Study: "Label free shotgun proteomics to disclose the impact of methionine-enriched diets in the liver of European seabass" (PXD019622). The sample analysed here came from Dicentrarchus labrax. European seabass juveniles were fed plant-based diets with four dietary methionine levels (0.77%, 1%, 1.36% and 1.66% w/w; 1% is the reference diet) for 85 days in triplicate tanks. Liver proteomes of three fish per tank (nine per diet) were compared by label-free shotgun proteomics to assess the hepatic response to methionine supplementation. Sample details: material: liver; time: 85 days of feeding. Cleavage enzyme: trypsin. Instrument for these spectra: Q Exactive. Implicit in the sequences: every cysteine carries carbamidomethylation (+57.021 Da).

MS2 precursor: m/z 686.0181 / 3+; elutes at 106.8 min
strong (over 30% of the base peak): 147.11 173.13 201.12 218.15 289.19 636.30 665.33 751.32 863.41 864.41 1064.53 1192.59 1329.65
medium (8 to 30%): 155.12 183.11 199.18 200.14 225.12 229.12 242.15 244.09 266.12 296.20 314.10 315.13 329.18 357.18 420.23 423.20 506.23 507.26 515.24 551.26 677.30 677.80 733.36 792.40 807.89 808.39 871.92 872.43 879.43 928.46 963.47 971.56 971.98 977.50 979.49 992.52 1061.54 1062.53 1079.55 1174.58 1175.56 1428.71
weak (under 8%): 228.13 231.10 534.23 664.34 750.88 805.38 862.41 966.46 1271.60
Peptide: LSLQDAVHQSIIDESMAAK (firm, 99%)
Chemical formula: C87H146N24O31S
Calculated monoisotopic mass: 2055.0307 Da
Error: +0.9 ppm
Share of listed intensity explained: 83%
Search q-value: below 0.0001
Protein: Desmoplakin a (LOC127373778, A0A8C4HWH1)
Protein's organism: Dicentrarchus labrax
Neutral mass: 2055.032 Da
Residues whose order the peaks leave open: D5-A6
Peaks accounted for:
147.11  y1+
173.13  a2+
183.11  b2-H2O+
200.14  y2-H2O+
201.12  b2+
218.15  y2+
229.12  int. ID
242.15  int. LQ
244.09  int. QD
266.12  int. HQ
289.19  y3+
296.20  b3-H2O+
315.13  int. QDA
329.18  int. SLQ
357.18  int. LQD
420.23  y4+
423.20  int. DAVH
507.26  y5+
636.30  y6+
665.33  y12++
751.32  y7+
807.89  y15++
808.39  y15++ isotope
863.41  y16-NH3++
864.41  y8+
871.92  y16++
872.43  y16++ isotope
928.46  y17++
963.47  y18-NH3++
971.98  y18++
977.50  y9+
992.52  b9+
1061.54  b10-H2O+
1062.53  b10-H2O+ isotope
1064.53  y10+
1079.55  b10+
1174.58  y11-H2O+
1175.56  y11-NH3+
1192.59  y11+
1329.65  y12+
1428.71  y13+